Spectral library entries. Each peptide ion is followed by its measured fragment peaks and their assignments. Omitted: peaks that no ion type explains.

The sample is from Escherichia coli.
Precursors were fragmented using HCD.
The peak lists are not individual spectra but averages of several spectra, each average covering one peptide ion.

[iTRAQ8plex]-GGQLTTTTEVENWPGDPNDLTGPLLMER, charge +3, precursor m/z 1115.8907
peak 102.056 I=11.0 immonium E;
peak 159.092 I=95.3 immonium W;
peak 175.120 I=31.1 y1;
peak 212.104 I=10.5 internal PN;
peak 229.119 I=12.5 internal EV;
peak 270.109 I=36.5 internal PGD;
peak 304.163 I=11.9 y2;
peak 327.131 I=29.1 internal DPN;
peak 362.232 I=10.9 b1;
peak 435.204 I=24.7 y3;
peak 547.313 I=31.2 b3;
peak 548.292 I=13.1 y4;
peak 596.234 I=14.3 internal PGDPND;
peak 660.399 I=31.3 b4;
peak 758.427 I=17.4 y6;
peak 761.446 I=27.9 b5;
peak 812.906 I=23.8 y15(2+);
peak 815.449 I=46.7 y7;
peak 862.490 I=19.1 b6;
peak 916.497 I=41.3 y8;
peak 963.539 I=15.3 b7;
peak 1029.580 I=36.4 y9;
peak 1064.588 I=10.4 b8;
peak 1144.605 I=12.5 y10;
peak 1193.634 I=42.9 b9;
peak 1292.700 I=21.0 b10;
peak 1355.706 I=100.0 y12;
peak 1421.737 I=16.5 b11;
peak 1535.789 I=33.2 b12;
peak 1624.811 I=69.7 y15
How sure: 99%

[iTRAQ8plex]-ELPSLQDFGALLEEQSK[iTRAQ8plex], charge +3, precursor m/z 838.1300
peak 101.072 I=17.4 immonium Q;
peak 215.140 I=10.1 internal LE-28;
peak 243.135 I=11.4 internal LE;
peak 244.094 I=13.9 internal QD;
peak 259.094 I=18.0 internal EE;
peak 305.211 I=15.1 whole tag;
peak 434.254 I=61.5 b1;
peak 451.318 I=48.3 y1;
peak 538.350 I=41.9 y2;
peak 541.265 I=19.2 internal PSLQD;
peak 547.339 I=100.0 b2;
peak 649.384 I=13.6 y3-17;
peak 666.412 I=15.4 y3;
peak 731.426 I=19.9 b4;
peak 795.452 I=21.4 y4;
peak 844.509 I=26.8 b5;
peak 924.497 I=30.3 y5;
peak 972.568 I=15.4 b6;
peak 1037.583 I=21.6 y6;
peak 1087.598 I=41.1 b7;
peak 1362.730 I=21.8 b10
How sure: 99%

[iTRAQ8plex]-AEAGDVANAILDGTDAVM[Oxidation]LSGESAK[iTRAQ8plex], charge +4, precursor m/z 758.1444
peak 102.055 I=17.6 immonium E;
peak 305.208 I=32.1 whole tag;
peak 376.248 I=17.5 b1;
peak 451.316 I=88.8 y1;
peak 505.289 I=26.3 b2;
peak 522.352 I=35.9 y2;
peak 609.389 I=36.1 y3;
peak 748.377 I=100.0 b5;
peak 795.448 I=43.2 y5;
peak 847.446 I=45.1 b6;
peak 882.484 I=39.7 y6;
peak 883.476 I=21.1 y6 M+1;
peak 918.480 I=44.4 b7;
peak 995.555 I=20.9 y7;
peak 1103.561 I=49.2 b9
How sure: 99%

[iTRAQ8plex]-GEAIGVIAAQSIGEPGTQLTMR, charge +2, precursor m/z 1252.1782
peak 175.120 I=29.7 y1;
peak 305.211 I=9.8 whole tag;
peak 362.234 I=34.1 b1;
peak 407.212 I=7.6 y3;
peak 463.283 I=20.2 a2;
peak 491.278 I=76.1 b2;
peak 534.320 I=20.3 a3;
peak 562.316 I=100.0 b3;
peak 675.401 I=58.3 b4;
peak 732.423 I=58.2 b5;
peak 803.496 I=18.3 a6;
peak 831.492 I=66.7 b6;
peak 903.479 I=79.1 y8;
peak 944.576 I=34.7 b7;
peak 1015.616 I=25.3 b8;
peak 1086.649 I=14.0 b9;
peak 1089.543 I=26.1 y10;
peak 1202.627 I=8.9 y11;
peak 1214.714 I=10.7 b10;
peak 1243.686 I=8.1 precursor-17(2+);
peak 1289.665 I=19.8 y12;
peak 1417.725 I=15.3 y13;
peak 1488.762 I=24.4 y14;
peak 1559.801 I=35.4 y15;
peak 1600.895 I=11.4 b14;
peak 1672.888 I=27.3 y16;
peak 1828.977 I=38.4 y18;
peak 1942.071 I=11.8 y19;
peak 2013.117 I=9.0 y20;
peak 2014.097 I=12.8 y20 M+1
How sure: 99%

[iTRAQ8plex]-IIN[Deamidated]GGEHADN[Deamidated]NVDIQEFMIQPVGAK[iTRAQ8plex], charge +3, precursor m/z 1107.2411
peak 110.072 I=16.5 immonium H;
peak 258.108 I=8.9 internal QE;
peak 305.211 I=19.3 whole tag;
peak 405.178 I=9.8 internal QEF;
peak 418.294 I=58.0 b1;
peak 451.316 I=31.3 y1;
peak 513.779 I=10.8 b7(2+);
peak 522.353 I=11.4 y2;
peak 531.378 I=30.8 b2;
peak 579.374 I=38.3 y3;
peak 606.812 I=13.6 b9(2+);
peak 646.406 I=42.7 b3;
peak 664.327 I=15.9 b10(2+);
peak 721.345 I=13.1 b11(2+);
peak 721.852 I=16.4 b11(2+) M+1;
peak 775.496 I=100.0 y5;
peak 819.878 I=10.9 b13-17(2+);
peak 828.390 I=39.4 b13(2+);
peak 884.937 I=12.9 b14(2+);
peak 886.536 I=26.2 y6-17;
peak 889.485 I=10.8 b6;
peak 903.554 I=10.9 y6;
peak 948.961 I=14.3 b15(2+);
peak 949.469 I=18.8 b15(2+) M+1;
peak 1013.493 I=27.0 b16(2+);
peak 1016.631 I=12.4 y7;
peak 1087.012 I=12.7 b17(2+);
peak 1147.674 I=9.4 y8;
peak 1327.630 I=11.6 b10
How sure: 95%